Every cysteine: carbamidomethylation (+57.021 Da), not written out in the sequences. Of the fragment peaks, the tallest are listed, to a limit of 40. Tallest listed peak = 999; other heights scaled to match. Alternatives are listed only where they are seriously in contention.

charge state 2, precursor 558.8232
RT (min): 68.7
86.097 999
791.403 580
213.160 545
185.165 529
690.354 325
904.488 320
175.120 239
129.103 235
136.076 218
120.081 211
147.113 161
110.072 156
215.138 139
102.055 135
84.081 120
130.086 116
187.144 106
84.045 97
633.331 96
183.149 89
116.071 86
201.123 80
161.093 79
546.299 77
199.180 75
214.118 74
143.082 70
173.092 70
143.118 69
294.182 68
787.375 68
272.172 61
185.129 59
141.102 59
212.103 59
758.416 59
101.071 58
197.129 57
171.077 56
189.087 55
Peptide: VLITGSGSGIGR
Posterior probability: 0.50
Could also be: VLITGSGSGLGR, 0.50
The sequence fits with Ile and with Leu.
Observed mass: 1115.632 Da
Fragment ions, taking the likeliest candidate:
- imm. L/I, 86.097
- y1, 175.120
- a2, 185.165
- internal-IT-CO, 187.144
- internal-IT-H2O, 197.129
- b2, 213.160
- internal-IT, 215.138
- y6, 546.299
- y7, 633.331
- y8, 690.354
- y9, 791.403
- y10, 904.488

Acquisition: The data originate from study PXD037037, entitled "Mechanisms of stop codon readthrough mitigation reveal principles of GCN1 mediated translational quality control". The study covers Caenorhabditis elegans and Homo sapiens. Proteins were cut into peptides with trypsin. Instrument: Q Exactive HF (fragmentation by HCD).